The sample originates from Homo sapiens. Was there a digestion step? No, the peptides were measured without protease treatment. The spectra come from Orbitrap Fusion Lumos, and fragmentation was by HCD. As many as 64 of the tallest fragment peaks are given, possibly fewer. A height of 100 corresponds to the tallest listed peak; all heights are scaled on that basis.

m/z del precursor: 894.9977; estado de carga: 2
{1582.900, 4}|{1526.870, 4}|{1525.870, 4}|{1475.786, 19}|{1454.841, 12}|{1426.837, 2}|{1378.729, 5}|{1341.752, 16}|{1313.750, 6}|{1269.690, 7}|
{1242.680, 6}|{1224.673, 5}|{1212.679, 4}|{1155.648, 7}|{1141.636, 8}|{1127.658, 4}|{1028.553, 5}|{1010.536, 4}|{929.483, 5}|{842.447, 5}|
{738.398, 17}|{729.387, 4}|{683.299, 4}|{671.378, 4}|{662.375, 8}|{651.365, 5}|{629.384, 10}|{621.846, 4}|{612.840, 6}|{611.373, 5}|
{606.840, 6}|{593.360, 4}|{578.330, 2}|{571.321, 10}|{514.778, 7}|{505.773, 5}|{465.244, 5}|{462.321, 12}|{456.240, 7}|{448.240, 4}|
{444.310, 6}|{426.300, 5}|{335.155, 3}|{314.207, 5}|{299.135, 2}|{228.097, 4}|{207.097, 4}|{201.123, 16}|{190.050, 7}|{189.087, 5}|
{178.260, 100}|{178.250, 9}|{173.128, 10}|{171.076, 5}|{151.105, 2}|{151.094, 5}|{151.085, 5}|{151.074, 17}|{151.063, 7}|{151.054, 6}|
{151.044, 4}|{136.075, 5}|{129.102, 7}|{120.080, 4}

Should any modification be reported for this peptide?
No modifications to list.

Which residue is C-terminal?
The residue is threonine (T).

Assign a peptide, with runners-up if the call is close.
1. SLLPPYRQSISVLAGST: confident

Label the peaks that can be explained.
mz,ion
1475.786,y14
738.398,y14(2+)
1341.752,b12
201.123,b2
1454.841,b13
173.128,a2
662.375,b12-18(2+)
1155.648,b10
1242.680,b11
612.840,b11-18(2+)
1313.750,a12
1378.729,y13
314.207,b3
1224.673,b11-18
189.087,y2-18
136.075,imm(Y)
621.846,b11(2+)
671.378,b6
1526.870,b14 iso1
207.097,y2
729.387,y14-18(2+)
1582.900,b15
1525.870,b14
1127.658,a10
448.240,y5
335.155,y4
1426.837,a13
578.330,b10(2+)

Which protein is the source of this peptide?
Transcobalamin-2 (TCN2, P20062), residues 338 to 354.